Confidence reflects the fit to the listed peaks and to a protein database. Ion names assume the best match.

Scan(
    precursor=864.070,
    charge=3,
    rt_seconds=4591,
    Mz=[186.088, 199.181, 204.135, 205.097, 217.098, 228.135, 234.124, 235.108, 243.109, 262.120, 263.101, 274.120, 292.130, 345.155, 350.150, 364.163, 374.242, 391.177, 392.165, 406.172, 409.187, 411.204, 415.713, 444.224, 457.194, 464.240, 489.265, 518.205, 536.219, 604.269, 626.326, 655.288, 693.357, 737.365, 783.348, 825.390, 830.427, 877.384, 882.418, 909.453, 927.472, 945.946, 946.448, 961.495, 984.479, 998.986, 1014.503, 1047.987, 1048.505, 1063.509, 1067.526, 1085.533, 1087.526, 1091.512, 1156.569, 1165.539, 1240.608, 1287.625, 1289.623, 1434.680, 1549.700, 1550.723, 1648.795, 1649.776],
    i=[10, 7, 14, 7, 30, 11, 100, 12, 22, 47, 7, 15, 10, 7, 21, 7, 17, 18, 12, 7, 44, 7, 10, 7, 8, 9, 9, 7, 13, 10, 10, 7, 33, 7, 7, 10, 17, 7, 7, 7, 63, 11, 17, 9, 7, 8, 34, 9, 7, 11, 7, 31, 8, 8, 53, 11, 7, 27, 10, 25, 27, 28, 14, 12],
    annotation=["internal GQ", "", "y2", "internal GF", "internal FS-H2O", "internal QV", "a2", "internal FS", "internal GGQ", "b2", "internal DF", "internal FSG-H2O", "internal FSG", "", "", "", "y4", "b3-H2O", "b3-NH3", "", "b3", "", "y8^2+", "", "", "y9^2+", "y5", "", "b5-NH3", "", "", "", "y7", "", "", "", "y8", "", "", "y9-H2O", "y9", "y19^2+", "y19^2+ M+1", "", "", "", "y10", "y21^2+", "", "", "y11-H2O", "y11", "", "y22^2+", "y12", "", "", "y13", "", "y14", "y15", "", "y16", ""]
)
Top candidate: NFFSGFGGQVDFMAASPHGFDGLGK
Probability correct: 99%
Molecular formula: C119H164N30O34S | Calculated mass: 2589.1747 Da | Matched intensity: 75% | Bond coverage: 17 of 24 | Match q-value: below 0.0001

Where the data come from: The peptides come from proteins digested with trypsin. These are HCD spectra.